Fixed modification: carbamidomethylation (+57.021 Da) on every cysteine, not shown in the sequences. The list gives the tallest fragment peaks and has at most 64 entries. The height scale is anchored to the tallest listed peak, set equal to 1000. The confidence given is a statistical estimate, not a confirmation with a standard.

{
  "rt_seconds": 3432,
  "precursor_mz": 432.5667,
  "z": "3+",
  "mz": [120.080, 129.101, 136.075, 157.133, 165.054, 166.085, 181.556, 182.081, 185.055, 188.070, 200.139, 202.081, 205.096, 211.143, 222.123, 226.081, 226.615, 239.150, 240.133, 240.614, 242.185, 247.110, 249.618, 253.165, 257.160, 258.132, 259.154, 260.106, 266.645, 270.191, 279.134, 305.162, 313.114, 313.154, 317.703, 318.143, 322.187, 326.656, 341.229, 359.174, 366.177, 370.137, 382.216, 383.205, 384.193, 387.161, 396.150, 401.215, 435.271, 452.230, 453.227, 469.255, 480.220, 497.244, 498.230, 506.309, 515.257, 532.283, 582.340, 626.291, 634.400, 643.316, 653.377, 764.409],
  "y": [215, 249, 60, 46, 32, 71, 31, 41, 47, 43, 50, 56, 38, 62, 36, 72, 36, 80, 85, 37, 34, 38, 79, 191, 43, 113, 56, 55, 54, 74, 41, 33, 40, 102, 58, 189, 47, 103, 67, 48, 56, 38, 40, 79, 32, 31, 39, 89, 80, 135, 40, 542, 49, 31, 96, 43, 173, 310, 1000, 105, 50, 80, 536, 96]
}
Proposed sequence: KQGSNQAIRFF [99%]
PTMs: none | Formula: C58H90N18O16 | Calculated mass: 1294.6782 Da | Share of listed intensity explained: 61% | Bond coverage: 8 of 10 | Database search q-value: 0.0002 | Protein: Tricarboxylate transport protein, mitochondrial (SLC25A1, P53007) | Location: 190-200
Peak assignments:
y1 166.085
y2 313.154
y3 469.255
y4 582.340
y5 653.377
b2 257.160
b4 401.215
b5 515.257
b5^2+ 258.132
b6 643.316
y3-NH3 452.230
y3-NH3^2+ 226.615
y6-NH3 764.409
b2-H2O 239.150
b2-NH3 240.133
b2-H2O^2+ 120.080
b4-H2O 383.205
b5-H2O 497.244
b5-NH3 498.230
b5-NH3^2+ 249.618
b6-NH3 626.291
SN internal 202.081
IR internal 270.191
AIR internal 341.229
QGSN internal 387.161

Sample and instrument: The origin of the sample is Homo sapiens. Proteins were cut into peptides with chymotrypsin. How were the spectra acquired? On Orbitrap Eclipse, using HCD.